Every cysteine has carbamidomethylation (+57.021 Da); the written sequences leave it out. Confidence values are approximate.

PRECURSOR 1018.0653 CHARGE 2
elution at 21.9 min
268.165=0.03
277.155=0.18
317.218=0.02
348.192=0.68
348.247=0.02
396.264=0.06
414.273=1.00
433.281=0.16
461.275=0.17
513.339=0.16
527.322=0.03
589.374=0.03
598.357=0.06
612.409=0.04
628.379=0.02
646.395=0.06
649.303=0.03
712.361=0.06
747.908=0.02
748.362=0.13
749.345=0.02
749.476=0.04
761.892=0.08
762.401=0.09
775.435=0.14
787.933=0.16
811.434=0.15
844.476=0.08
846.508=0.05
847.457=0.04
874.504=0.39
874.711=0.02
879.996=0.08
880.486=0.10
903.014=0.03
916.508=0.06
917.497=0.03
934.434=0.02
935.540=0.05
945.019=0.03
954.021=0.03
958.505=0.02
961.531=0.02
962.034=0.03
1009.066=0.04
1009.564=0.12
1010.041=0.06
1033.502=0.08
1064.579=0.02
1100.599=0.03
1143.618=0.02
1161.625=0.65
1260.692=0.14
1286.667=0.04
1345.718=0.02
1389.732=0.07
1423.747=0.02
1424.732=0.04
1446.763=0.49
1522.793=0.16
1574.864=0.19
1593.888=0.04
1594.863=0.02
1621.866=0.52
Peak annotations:
y3 +LGK	317.218
y4 +P	414.273
y5 +V	513.339
y6 +V	612.409
y7 +H	749.476
y9 +GE	935.540
y10 +E	1064.579
y11 +P	1161.625
y12 +V	1260.692
y13 +E	1389.732
y14 +G	1446.763
y15 +K	1574.864
y15^2	787.933
y16^2 +I	844.476
y17^2 +A	879.996
y18^2 +Y	961.531
b2 +LY	277.155
b3 +A	348.192
b4 +I	461.275
b5 +K	589.374
b6 +G	646.395
b7 +E	775.435
b8 +V	874.504
b10 +PE	1100.599
b12 +GE	1286.667
b13 +H	1423.747
b13^2	712.361
b14 +V	1522.793
b14^2	761.892
b15 +V	1621.866
b15^2	811.434
b17^2 +PL	916.508
b18^2 +G	945.019
y4-H2O	396.264
y11-H2O	1143.618
b6-H2O	628.379
a4	433.281
a8	846.508
prec-H2O^2	1009.066
prec-NH3^2	1009.564
int(PLG)	268.165
y18^2 13C	962.034
Putative peptide: LYAIKGEVPEGEHVVPLGK (confident, 99%)
Chemical formula: C94H151N23O27
Mass error: +0.5 ppm
From protein: Pyruvate dehydrogenase complex, E1 component, pyruvate dehydrogenase, beta subunit (pdhB, Q1D8Y7)
Observed mass: 2034.116 Da
Order not shown by the fragments: G11-E12

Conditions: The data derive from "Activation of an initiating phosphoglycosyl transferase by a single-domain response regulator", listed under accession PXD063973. The sample is from Myxococcus xanthus DK 1622. Sample details: strain: DK1622 background; material: cells. Proteins were proteolysed with trypsin. Data were collected with HCD fragmentation on Orbitrap Exploris 480.